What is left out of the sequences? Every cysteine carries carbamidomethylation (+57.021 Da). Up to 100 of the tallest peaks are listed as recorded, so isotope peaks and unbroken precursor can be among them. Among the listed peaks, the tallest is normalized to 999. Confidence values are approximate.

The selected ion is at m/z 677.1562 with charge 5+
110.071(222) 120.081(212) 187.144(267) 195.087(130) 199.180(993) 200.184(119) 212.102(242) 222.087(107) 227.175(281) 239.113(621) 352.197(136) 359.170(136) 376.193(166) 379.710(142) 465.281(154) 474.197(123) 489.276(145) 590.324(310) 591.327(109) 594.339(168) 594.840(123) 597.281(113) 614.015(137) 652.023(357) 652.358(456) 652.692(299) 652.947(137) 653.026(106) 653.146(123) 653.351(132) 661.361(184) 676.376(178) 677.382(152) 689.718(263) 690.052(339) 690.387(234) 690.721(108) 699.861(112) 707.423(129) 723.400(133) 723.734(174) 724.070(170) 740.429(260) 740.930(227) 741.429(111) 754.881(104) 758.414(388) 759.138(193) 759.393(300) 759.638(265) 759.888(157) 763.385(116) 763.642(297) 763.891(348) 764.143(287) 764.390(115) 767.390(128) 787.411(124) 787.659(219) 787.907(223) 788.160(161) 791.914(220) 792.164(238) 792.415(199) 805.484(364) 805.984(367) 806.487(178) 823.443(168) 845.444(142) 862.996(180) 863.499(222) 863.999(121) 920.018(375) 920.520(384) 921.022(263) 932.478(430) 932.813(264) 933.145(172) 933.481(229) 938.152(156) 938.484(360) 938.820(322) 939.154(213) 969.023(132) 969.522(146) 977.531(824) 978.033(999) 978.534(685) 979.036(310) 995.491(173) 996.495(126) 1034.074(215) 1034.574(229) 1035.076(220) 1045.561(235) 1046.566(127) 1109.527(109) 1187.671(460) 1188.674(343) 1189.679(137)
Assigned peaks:
mz,ion
110.071,imm H
120.081,imm F
359.170,y3-NH3
376.193,y3
379.710,y7++
489.276,y4
590.324,y5
591.327,y5 M+1
661.361,y6
758.414,y7
787.411,y21+++
845.444,y8
932.478,y9
933.481,y9 M+1
1045.561,y10
1046.566,y10 M+1
Hits:
#1 [Dimethyl]-IITHPNFNGNTLDNDIM[Oxidation]LIK[Dimethyl]LSSPATLNSR (prob. 0.35)
Precursor neutral mass: 3380.745 Da

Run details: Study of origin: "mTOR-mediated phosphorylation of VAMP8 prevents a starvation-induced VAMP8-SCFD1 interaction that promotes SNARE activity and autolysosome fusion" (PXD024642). The biological material was derived from Homo sapiens. The protein sample was treated with trypsin for digestion. Precursors were fragmented using HCD; instrument: LTQ Orbitrap.